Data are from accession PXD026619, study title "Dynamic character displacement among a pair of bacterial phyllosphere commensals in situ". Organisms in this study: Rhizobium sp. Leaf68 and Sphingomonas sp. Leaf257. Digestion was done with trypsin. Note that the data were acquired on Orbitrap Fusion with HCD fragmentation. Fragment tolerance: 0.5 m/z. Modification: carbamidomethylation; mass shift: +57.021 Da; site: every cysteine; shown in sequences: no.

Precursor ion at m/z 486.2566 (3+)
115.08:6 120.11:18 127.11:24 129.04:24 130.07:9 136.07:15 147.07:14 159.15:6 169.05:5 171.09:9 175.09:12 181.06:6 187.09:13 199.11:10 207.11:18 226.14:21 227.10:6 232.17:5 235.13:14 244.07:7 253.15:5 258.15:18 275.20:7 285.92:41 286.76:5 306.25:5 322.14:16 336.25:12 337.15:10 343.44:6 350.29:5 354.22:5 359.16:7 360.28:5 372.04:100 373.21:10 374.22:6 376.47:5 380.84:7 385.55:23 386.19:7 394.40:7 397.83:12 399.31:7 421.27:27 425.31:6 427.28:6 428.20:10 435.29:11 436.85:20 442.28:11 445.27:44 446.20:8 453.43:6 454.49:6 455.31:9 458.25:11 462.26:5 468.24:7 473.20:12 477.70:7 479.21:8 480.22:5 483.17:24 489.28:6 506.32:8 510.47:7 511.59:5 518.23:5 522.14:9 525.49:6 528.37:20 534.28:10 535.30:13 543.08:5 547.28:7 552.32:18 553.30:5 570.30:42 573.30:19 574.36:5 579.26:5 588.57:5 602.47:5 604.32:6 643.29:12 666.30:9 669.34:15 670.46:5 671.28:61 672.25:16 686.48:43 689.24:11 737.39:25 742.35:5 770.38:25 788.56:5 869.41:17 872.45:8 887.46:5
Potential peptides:
1) EGLDHHVVPTPQK (secure)
Theoretical neutral mass: 1455.7470 Da
Precursor mass error: +0.6 ppm
Bond coverage: 11 of 12
Order taken from the database: E1-G2
Peaks accounted for:
147.07,y1
275.20,y2
372.04,y3
473.20,y4
570.30,y5
285.92,y5 2+
669.34,y6
453.43,y8 2+
522.14,y9 2+
579.26,y10 2+
187.09,b2
689.24,b6
887.46,b8
258.15,y2-NH3
455.31,y4-H2O
169.05,b2-H2O
671.28,b6-H2O
336.25,b6-H2O 2+
159.15,a2
534.28,b5-H2O or b10-H2O 2+
552.32,b5 or y5-H2O
373.21,y3 13C
670.46,y6 13C
672.25,b6-H2O 13C